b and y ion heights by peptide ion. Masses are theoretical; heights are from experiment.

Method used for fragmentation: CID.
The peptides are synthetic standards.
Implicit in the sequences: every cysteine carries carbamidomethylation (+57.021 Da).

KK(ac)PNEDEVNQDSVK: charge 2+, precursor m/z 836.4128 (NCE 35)
1. (299.208 220) "b2"
2. (333.213 40) "y3"
3. (448.240 20) "y4"
4. (491.746 10) "b8²⁺"
5. (576.299 20) "y5"
6. (639.346 30) "b5"
7. (687.313 80) "y12²⁺"
8. (690.342 90) "y6"
9. (713.826 30) "b12²⁺"
10. (754.373 110) "b6"
11. (763.360 10) "b13²⁺"
12. (772.365 50) "y13²⁺"
13. (789.410 40) "y7"
14. (883.416 30) "b7"
15. (918.453 110) "y8"
16. (982.484 80) "b8"
17. (1033.480 70) "y9"
18. (1096.527 20) "b9"
19. (1162.522 30) "y10"
20. (1224.585 20) "b10"
21. (1276.565 20) "y11"
22. (1339.612 70) "b11"
23. (1373.618 999) "y12"
24. (1525.713 10) "b13"

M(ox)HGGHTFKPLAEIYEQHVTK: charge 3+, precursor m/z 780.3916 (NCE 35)
1. (248.160 80) "y2"
2. (268.605 20) "b5²⁺"
3. (285.102 110) "b2"
4. (342.123 40) "b3"
5. (347.229 50) "y3"
6. (399.145 30) "b4"
7. (452.730 20) "y7²⁺"
8. (456.711 60) "b8²⁺"
9. (484.288 130) "y4"
10. (505.237 30) "b9²⁺"
11. (509.272 40) "y8²⁺"
12. (536.203 120) "b5"
13. (561.779 260) "b10²⁺"
14. (573.793 40) "y9²⁺"
15. (597.298 210) "b11²⁺"
16. (609.312 80) "y10²⁺"
17. (612.346 170) "y5"
18. (637.251 50) "b6"
19. (661.819 290) "b12²⁺"
20. (665.854 240) "y11²⁺"
21. (714.380 699) "y12²⁺"
22. (718.361 629) "b13²⁺"
23. (741.389 380) "y6"
24. (784.320 100) "b7"
25. (799.893 170) "b14²⁺"
26. (851.962 100) "y14²⁺"
27. (864.414 250) "b15²⁺"
28. (902.486 190) "y15²⁺"
29. (904.452 819) "y7"
30. (912.414 280) "b8"
31. (928.443 220) "b16²⁺"
32. (971.015 120) "y16²⁺"
33. (996.973 300) "b17²⁺"
34. (999.526 230) "y17²⁺"
35. (1017.536 330) "y8"
36. (1028.036 999) "y18²⁺"
37. (1046.507 549) "b18²⁺"
38. (1097.031 210) "b19²⁺"
39. (1146.579 250) "y9"
40. (1193.588 20) "b11"
41. (1217.616 200) "y10"
42. (1322.631 20) "b12"
43. (1330.700 50) "y11"
44. (1427.753 170) "y12"

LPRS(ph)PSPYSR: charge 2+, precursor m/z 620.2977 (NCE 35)
1. (211.144 10) "b2"
2. (262.151 30) "y2"
3. (367.245 70) "b3"
4. (425.214 10) "y3"
5. (437.179 140) "y7²⁺"
6. (489.726 30) "b8²⁺"
7. (515.229 599) "y8²⁺"
8. (522.267 579) "y4"
9. (533.242 20) "b9²⁺"
10. (534.244 130) "b4"
11. (563.756 430) "y9²⁺"
12. (609.299 20) "y5"
13. (706.352 999) "y6"
14. (718.328 90) "b6"
15. (815.381 10) "b7"
16. (873.350 230) "y7"
17. (978.444 30) "b8"
18. (1029.451 20) "y8"
19. (1065.476 20) "b9"

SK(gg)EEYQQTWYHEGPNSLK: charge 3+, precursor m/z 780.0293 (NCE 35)
1. (260.197 30) "y2"
2. (294.635 30) "b4²⁺"
3. (308.177 10) "y6²⁺"
4. (330.177 180) "b2"
5. (347.229 20) "y3"
6. (372.698 20) "y7²⁺"
7. (376.167 30) "b5²⁺"
8. (440.196 40) "b6²⁺"
9. (441.227 150) "y8²⁺"
10. (459.220 190) "b3"
11. (461.272 70) "y4"
12. (504.225 40) "b7²⁺"
13. (522.759 90) "y9²⁺"
14. (554.749 60) "b8²⁺"
15. (558.325 110) "y5"
16. (588.262 110) "b4"
17. (615.346 380) "y6"
18. (615.799 210) "y10²⁺"
19. (666.323 240) "y11²⁺"
20. (729.320 80) "b10²⁺"
21. (730.352 150) "y12²⁺"
22. (744.389 270) "y7"
23. (751.326 340) "b5"
24. (794.381 70) "y13²⁺"
25. (797.850 30) "b11²⁺"
26. (862.371 160) "b12²⁺"
27. (875.913 539) "y14²⁺"
28. (879.384 80) "b6"
29. (881.448 220) "y8"
30. (890.882 100) "b13²⁺"
31. (939.408 60) "b14²⁺"
32. (940.434 400) "y15²⁺"
33. (996.430 470) "b15²⁺"
34. (1004.955 999) "y16²⁺"
35. (1007.443 410) "b7"
36. (1039.946 70) "b16²⁺"
37. (1044.511 160) "y9"
38. (1096.488 150) "b17²⁺"
39. (1108.491 40) "b8"
40. (1126.024 30) "y17²⁺"
41. (1230.590 90) "y10"
42. (1294.570 40) "b9"
43. (1331.638 60) "y11"
44. (1457.633 20) "b10"
45. (1459.696 20) "y12"

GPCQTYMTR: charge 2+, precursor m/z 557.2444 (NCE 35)
1. (175.119 79) "y1"
2. (276.167 263) "y2"
3. (315.112 368) "b3"
4. (400.192 79) "y6²⁺"
5. (407.207 473) "y3"
6. (443.171 237) "b4"
7. (480.207 526) "y7²⁺"
8. (528.734 315) "y8²⁺"
9. (544.218 158) "b5"
10. (570.270 710) "y4"
11. (671.318 999) "y5"
12. (707.282 105) "b6"
13. (799.377 894) "y6"
14. (838.322 105) "b7"
15. (939.370 53) "b8"
16. (959.407 473) "y7"

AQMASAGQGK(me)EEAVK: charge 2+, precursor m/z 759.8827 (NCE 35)
1. (246.181 70) "y2"
2. (317.218 120) "y3"
3. (331.143 120) "b3"
4. (402.181 70) "b4"
5. (446.261 160) "y4"
6. (472.735 90) "b10²⁺"
7. (480.261 20) "y9²⁺"
8. (489.213 50) "b5"
9. (515.780 30) "y10²⁺"
10. (559.296 170) "y11²⁺"
11. (560.250 90) "b6"
12. (575.304 110) "y5"
13. (594.815 380) "y12²⁺"
14. (601.777 140) "b12²⁺"
15. (617.271 30) "b7"
16. (637.296 360) "b13²⁺"
17. (660.335 999) "y13²⁺"
18. (686.830 80) "b14²⁺"
19. (717.414 60) "y6"
20. (724.364 110) "y14²⁺"
21. (745.330 70) "b8"
22. (774.436 300) "y7"
23. (802.351 30) "b9"
24. (902.494 90) "y8"
25. (944.462 60) "b10"
26. (959.516 709) "y9"
27. (1030.553 340) "y10"
28. (1073.504 260) "b11"
29. (1117.585 609) "y11"
30. (1188.622 260) "y12"
31. (1202.547 320) "b12"
32. (1273.584 320) "b13"
33. (1319.662 260) "y13"
34. (1372.653 480) "b14"

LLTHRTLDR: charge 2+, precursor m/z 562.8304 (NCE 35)
1. (175.119 270) "y1"
2. (227.175 30) "b2"
3. (290.146 20) "y2"
4. (399.222 50) "y6²⁺"
5. (403.230 20) "y3"
6. (418.261 10) "b7²⁺"
7. (449.746 60) "y7²⁺"
8. (465.282 20) "b4"
9. (475.775 50) "b8²⁺"
10. (504.278 90) "y4"
11. (506.288 50) "y8²⁺"
12. (621.383 50) "b5"
13. (660.379 10) "y5"
14. (722.431 20) "b6"
15. (835.515 30) "b7"
16. (950.542 999) "b8"

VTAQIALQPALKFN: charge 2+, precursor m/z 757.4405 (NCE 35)
1. (280.129 160) "y2"
2. (400.219 30) "b4"
3. (408.224 370) "y3"
4. (409.232 120) "y7²⁺"
5. (465.774 10) "y8²⁺"
6. (513.303 100) "b5"
7. (521.308 90) "y4"
8. (557.835 80) "y10²⁺"
9. (584.340 120) "b6"
10. (592.345 40) "y5"
11. (617.880 110) "b12²⁺"
12. (621.864 70) "y11²⁺"
13. (657.382 90) "y12²⁺"
14. (689.398 999) "y6"
15. (691.414 519) "b13²⁺"
16. (697.424 360) "b7"
17. (817.457 150) "y7"
18. (825.483 669) "b8"
19. (922.536 40) "b9"
20. (930.541 170) "y8"
21. (993.573 110) "b10"
22. (1001.578 250) "y9"
23. (1106.657 609) "b11"
24. (1114.662 70) "y10"
25. (1234.752 330) "b12"
26. (1242.720 20) "y11"
27. (1313.758 10) "y12"
28. (1381.820 30) "b13"

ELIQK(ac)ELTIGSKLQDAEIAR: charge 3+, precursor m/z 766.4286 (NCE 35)
1. (243.134 60) "b2"
2. (244.645 20) "y4²⁺"
3. (246.156 20) "y2"
4. (356.218 30) "b3"
5. (359.240 60) "y3"
6. (401.706 20) "y7²⁺"
7. (458.248 30) "y8²⁺"
8. (484.277 20) "b4"
9. (488.283 80) "y4"
10. (522.296 200) "y9²⁺"
11. (555.824 10) "b9²⁺"
12. (559.320 240) "y5"
13. (565.812 250) "y10²⁺"
14. (594.323 979) "y11²⁺"
15. (650.865 380) "y12²⁺"
16. (654.382 90) "b5"
17. (674.347 450) "y6"
18. (691.898 60) "b12²⁺"
19. (701.388 539) "y13²⁺"
20. (748.440 220) "b13²⁺"
21. (757.930 390) "y14²⁺"
22. (783.425 70) "b6"
23. (802.405 360) "y7"
24. (812.469 80) "b14²⁺"
25. (822.452 979) "y15²⁺"
26. (869.983 230) "b15²⁺"
27. (896.509 100) "b7"
28. (905.501 30) "b16²⁺"
29. (907.505 999) "y16²⁺"
30. (915.489 170) "y8"
31. (970.023 40) "b17²⁺"
32. (971.534 949) "y17²⁺"
33. (997.556 40) "b8"
34. (1026.565 20) "b18²⁺"
35. (1028.076 330) "y18²⁺"
36. (1043.584 20) "y9"
37. (1062.083 40) "b19²⁺"
38. (1084.618 10) "y19²⁺"
39. (1110.641 30) "b9"
40. (1130.616 10) "y10"
41. (1167.662 20) "b10"
42. (1187.638 20) "y11"
43. (1254.694 20) "b11"
44. (1382.789 10) "b12"
45. (1401.770 10) "y13"
46. (1495.873 20) "b13"